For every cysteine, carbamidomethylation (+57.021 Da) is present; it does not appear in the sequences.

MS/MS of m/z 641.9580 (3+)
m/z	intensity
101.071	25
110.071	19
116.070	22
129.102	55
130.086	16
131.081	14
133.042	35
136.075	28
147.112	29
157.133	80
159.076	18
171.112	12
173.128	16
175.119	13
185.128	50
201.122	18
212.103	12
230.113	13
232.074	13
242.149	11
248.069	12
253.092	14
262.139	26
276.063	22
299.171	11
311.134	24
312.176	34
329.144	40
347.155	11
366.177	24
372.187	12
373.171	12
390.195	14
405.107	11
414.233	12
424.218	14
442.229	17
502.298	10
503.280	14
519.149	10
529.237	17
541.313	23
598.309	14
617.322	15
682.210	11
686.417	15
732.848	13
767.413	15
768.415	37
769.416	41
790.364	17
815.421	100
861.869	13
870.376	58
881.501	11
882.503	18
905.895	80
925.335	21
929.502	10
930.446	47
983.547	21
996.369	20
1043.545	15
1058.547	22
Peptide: IACDENYKDPTNLQDK [99%]
Chemical formula: C80H126N22O31S
Monoisotopic mass: 1922.8680 Da
Error: -8.2 ppm
Intensity explained: 57%
Bond coverage: 12 of 15
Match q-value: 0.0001
Observed mass: 1922.852 Da
Peptide ends: one end was not made by the enzyme
Residues the ladder does not order: E5-Y7, P10-T11
Peak labels: [(147.112, "y1"), (262.139, "y2"), (390.195, "y3"), (503.280, "y4"), (617.322, "y5"), (815.421, "y7"), (930.446, "y8"), (1058.547, "y9"), (732.848, "y12^2"), (790.364, "y13^2"), (870.376, "y14^2"), (905.895, "y15^2"), (185.128, "b2"), (129.102, "y1-H2O"), (130.086, "y1-NH3"), (372.187, "y3-H2O"), (373.171, "y3-NH3"), (861.869, "y14-NH3^2"), (157.133, "a2"), (232.074, "internal AC"), (242.149, "internal LQ"), (248.069, "internal CD-CO"), (276.063, "internal CD"), (405.107, "internal CDE"), (442.229, "internal KDPT"), (519.149, "internal CDEN"), (101.071, "Imm-Q"), (133.042, "Imm-C(cam)"), (136.075, "Imm-Y")]

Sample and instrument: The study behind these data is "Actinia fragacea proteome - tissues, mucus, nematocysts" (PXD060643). Sample from Actinia fragacea. Experimental condition: extract: SDT buffer protein extract, trypsin digest. Enzyme: trypsin. The instrument in this experiment was Q Exactive HF; ions were fragmented by HCD.